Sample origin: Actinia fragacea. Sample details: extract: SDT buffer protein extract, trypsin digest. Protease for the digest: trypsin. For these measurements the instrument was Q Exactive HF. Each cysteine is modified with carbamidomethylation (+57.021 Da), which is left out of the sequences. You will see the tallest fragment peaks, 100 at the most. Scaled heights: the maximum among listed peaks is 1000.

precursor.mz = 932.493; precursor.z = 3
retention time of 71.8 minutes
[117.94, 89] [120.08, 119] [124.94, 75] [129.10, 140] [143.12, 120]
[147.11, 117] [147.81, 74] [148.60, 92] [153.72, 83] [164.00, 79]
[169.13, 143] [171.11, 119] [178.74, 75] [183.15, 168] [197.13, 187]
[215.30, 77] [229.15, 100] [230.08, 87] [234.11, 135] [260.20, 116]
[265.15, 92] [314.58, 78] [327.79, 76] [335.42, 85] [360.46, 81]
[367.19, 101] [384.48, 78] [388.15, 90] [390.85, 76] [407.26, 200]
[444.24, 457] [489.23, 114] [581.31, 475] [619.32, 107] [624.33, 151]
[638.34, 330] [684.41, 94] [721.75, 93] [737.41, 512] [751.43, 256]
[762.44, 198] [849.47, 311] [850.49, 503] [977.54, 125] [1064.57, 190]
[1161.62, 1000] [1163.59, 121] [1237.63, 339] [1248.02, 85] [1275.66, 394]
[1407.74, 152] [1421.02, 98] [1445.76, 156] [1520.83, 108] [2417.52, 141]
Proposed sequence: VPPATSAIITNDGIGINPSQSAGNIFLK
Probability: 0.90
PTMs: none
Molecular formula: C124H203N33O40
Calculated mass: 2794.4865 Da
Explained intensity: 68%
Backbone bonds with an ion: 16 of 27
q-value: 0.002
Measured neutral mass: 2794.457 Da
Residues the ladder does not order: V1-P2, P3-A7, T10-G13, A22-I25
Explained peaks:
ion	m/z
imm F	120.08
y1-H2O	129.10
int. GI-CO	143.12
y1	147.11
a2	169.13
int. GI	171.11
b2	197.13
int. ND	230.08
y2	260.20
int. PPAT	367.19
int. TNDG	388.15
y3	407.26
y11^2	581.31
b7	624.33
y12^2	638.34
b8	737.41
y7	762.44
y8	849.47
b9	850.49
y9	977.54
y10	1064.57
y11	1161.62
b12-NH3	1163.59
b13	1237.63
y12	1275.66
b15	1407.74
y14	1445.76
b16	1520.83